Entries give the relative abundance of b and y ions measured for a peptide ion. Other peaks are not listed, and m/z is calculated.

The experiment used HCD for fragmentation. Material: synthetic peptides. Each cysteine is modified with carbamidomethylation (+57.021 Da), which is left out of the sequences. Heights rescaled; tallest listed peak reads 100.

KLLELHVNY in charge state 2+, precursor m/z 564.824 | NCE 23
(474.287,100) (b8++)
(833.524,61) (b7)
(887.462,48) (y7)
(1000.546,45) (y8)
(296.124,45) (y2)
(734.456,24) (b6)
(532.251,19) (y4)
(774.378,16) (y6)
(645.336,15) (y5)
(242.186,13) (b2)
(395.193,13) (y3)
(597.397,12) (b5)
(417.266,11) (b7++)
(182.081,10) (y1)
(484.313,9) (b4)
(367.732,7) (b6++)
(355.270,6) (b3)
(947.567,3) (b8)

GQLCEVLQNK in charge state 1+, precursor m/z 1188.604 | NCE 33
(502.298,100) (y4)
(687.313,68) (b6)
(588.245,48) (b5)
(389.214,41) (y3)
(261.156,40) (y2)
(601.367,39) (y5)
(299.171,37) (b3)
(800.397,34) (b7)
(186.087,34) (b2)
(890.440,25) (y7)
(730.409,19) (y6)
(1003.524,17) (y8)
(459.202,14) (b4)
(928.456,9) (b8)
(1042.499,4) (b9)

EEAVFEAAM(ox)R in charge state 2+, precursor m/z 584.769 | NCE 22
(740.340,100) (y6)
(593.271,34) (y5)
(464.229,20) (y4)
(330.130,20) (b3)
(910.445,18) (y8)
(839.408,15) (y7)
(429.198,13) (b4)
(259.092,13) (b2)
(393.191,9) (y3)
(370.673,7) (y6++)
(576.266,5) (b5)
(420.208,5) (y7++)
(455.726,4) (y8++)
(322.154,3) (y2)
(175.119,2) (y1)
(705.309,2) (b6)
(776.346,1) (b7)
(520.247,1) (y9++)
(847.383,1) (b8)
(994.419,1) (b9)